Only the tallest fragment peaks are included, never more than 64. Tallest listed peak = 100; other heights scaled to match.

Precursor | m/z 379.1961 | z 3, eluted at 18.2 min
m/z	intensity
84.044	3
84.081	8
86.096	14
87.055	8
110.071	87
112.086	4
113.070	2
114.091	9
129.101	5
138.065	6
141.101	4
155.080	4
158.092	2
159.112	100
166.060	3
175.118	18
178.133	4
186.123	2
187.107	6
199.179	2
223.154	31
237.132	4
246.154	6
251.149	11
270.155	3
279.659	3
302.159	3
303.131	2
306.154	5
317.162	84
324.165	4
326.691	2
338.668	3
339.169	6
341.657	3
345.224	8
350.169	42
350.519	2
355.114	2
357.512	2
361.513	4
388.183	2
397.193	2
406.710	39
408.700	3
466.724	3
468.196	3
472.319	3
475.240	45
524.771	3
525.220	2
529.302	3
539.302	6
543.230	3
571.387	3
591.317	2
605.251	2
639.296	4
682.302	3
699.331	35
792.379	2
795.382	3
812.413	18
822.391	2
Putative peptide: SVHIC[Carbamidomethyl]H[Carbamidomethyl]VAR (90%)
Modifications: carbamidomethylation on C5 and carbamidomethylation on H6 | Chemical formula: C47H78N18O13S | Calculated mass: 1134.5716 Da | Error: -4.5 ppm | Matched intensity: 84% | Bonds covered: 8 of 8 | Protein's organism: Homo sapiens | Order not shown by the fragments: none
Peaks accounted for:
175.118,y1
246.154,y2
345.224,y3
539.302,y4
270.155,y4++
699.331,y5
350.169,y5++
812.413,y6
406.710,y6++
475.240,y7++
317.162,y7+++
524.771,y8++
187.107,b2
324.165,b3
158.092,y1-NH3
682.302,y5-NH3
341.657,y5-NH3++
795.382,y6-NH3
466.724,y7-NH3++
306.154,b3-H2O
159.112,a2
223.154,int(HI-CO)
237.132,int(VH)
251.149,int(HI)
355.114,int(C[Carbamidomethyl]H[Carbamidomethyl])
468.196,int(IC[Carbamidomethyl]H[Carbamidomethyl])
525.220,int(C[Carbamidomethyl]H[Carbamidomethyl]VA)
86.096,immonium L/I
110.071,immonium H
112.086,immonium R-NH3

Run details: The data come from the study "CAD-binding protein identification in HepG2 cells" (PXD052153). Organism of origin: Homo sapiens. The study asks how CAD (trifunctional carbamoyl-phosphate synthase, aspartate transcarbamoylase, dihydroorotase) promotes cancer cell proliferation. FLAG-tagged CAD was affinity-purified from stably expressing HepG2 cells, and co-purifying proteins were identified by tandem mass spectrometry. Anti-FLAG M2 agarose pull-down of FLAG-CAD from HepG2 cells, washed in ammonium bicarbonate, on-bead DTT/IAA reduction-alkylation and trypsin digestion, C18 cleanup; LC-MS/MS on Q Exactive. Conditions of this sample: strain: HepG2; material: cell lysate; genotype: stable expression of FLAG-tagged CAD; treatment: pull-down with bait FLAG-CAD; extract: anti-FLAG M2 affinity purification, on-bead tryptic digest. Cleaved with trypsin. The instrument was Q Exactive, and the fragmentation method was HCD.